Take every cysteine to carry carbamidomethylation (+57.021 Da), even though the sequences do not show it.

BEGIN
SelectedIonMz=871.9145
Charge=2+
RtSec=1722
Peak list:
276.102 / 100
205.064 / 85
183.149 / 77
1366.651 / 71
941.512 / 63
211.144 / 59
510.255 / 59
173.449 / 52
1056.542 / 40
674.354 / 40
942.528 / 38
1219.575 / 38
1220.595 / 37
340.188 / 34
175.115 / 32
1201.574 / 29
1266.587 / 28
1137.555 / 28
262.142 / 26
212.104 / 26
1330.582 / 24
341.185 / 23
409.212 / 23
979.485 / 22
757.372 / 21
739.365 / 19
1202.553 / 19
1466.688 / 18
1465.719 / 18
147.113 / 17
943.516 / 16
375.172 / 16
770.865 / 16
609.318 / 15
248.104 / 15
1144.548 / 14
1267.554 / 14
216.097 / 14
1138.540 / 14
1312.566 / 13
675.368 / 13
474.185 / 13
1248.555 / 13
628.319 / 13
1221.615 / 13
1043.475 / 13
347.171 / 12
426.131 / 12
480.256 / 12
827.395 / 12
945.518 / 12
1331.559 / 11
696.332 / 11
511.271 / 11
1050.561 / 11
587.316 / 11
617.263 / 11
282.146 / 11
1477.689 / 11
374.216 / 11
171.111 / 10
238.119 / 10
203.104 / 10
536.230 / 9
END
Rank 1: TTPLEGTSEM[+15.9949]AVTFDK
How sure: probable, 90%
PTMs: oxidation on M10
Molecular formula: C74H119N17O29S
Theoretical neutral mass: 1741.8080 Da
Share of listed intensity explained: 17%
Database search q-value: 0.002
Source protein: Complement C1q tumor necrosis factor-related protein 4 (C1qtnf4, Q8R066)
Residues: 36-51
Explained peaks:
y4: 510.255
y12-64: 1266.587
y2: 262.142
y12: 1330.582
y3: 409.212
y1: 147.113
y14^2: 770.865
y5: 609.318
y12-18: 1312.566
y9: 1043.475
y7: 827.395
b3-18: 282.146
b2: 203.104

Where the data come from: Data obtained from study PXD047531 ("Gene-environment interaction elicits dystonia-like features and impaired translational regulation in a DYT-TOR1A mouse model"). The biological material was derived from Mus musculus. The study tests whether a peripheral nerve crush injury triggers dystonia-like movement in mice carrying the DYT-TOR1A knock-in mutation, compared with wild-type mice. Cortex, striatum and cerebellum from injured and naive animals were profiled by proteomics as part of a multi-omic analysis. Experimental condition: material: cerebral cortex; treatment: naive (no nerve injury); fraction: 5. Enzymatic digestion was performed using trypsin. Instrument used: Orbitrap Fusion. Fragmentation used: HCD.